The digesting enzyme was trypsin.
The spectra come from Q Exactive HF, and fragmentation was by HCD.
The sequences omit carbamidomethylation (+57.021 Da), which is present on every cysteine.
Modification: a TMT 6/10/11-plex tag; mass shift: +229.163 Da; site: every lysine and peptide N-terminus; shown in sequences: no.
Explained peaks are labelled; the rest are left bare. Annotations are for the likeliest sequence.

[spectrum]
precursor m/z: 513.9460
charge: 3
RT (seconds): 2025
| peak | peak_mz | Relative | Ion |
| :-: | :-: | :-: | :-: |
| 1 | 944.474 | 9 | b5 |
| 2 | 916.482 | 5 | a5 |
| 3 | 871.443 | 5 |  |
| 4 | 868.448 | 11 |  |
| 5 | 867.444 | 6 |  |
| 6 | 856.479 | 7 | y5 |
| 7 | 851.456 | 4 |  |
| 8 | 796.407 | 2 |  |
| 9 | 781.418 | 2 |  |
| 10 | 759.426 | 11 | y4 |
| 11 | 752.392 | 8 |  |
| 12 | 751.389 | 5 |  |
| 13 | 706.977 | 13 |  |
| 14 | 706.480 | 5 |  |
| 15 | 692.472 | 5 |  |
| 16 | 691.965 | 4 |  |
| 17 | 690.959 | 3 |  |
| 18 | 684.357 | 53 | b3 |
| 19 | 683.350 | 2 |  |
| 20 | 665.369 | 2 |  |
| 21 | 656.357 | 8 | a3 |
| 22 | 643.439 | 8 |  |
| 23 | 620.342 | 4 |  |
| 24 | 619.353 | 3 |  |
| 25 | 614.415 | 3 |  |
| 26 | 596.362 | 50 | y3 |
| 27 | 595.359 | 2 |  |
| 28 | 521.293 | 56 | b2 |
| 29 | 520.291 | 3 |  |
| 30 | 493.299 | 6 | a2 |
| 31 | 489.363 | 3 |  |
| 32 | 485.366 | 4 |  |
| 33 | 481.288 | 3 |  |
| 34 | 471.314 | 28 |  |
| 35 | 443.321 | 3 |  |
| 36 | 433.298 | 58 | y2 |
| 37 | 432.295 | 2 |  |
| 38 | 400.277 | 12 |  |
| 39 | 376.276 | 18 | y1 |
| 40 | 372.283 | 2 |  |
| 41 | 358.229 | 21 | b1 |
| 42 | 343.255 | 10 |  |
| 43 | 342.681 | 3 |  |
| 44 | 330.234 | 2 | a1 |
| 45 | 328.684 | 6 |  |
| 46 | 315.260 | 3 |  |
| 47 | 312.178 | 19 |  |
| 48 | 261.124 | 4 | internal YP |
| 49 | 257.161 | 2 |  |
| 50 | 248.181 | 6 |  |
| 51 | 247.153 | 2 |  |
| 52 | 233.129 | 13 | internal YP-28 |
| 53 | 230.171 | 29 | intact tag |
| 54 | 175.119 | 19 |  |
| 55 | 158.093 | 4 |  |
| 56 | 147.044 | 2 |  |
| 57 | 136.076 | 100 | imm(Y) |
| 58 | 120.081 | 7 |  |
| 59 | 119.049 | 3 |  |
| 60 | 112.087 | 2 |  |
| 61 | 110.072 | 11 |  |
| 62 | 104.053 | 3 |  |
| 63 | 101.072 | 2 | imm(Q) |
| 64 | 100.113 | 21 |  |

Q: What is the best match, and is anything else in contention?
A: QYYPYYGK
Estimated confidence: 0.99

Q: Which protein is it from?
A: Sodium/potassium-transporting ATPase subunit beta-1 (Atp1b1, P07340), residues 242 to 249.

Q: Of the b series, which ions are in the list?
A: b1, b2, b3 and b5.

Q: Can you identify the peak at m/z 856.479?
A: m/z 856.479 corresponds to y5, i.e. the last 5 residues (PYYGK), charge 1+.

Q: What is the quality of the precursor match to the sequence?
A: The calculated m/z comes out at 513.9464, for an error of -0.9 ppm.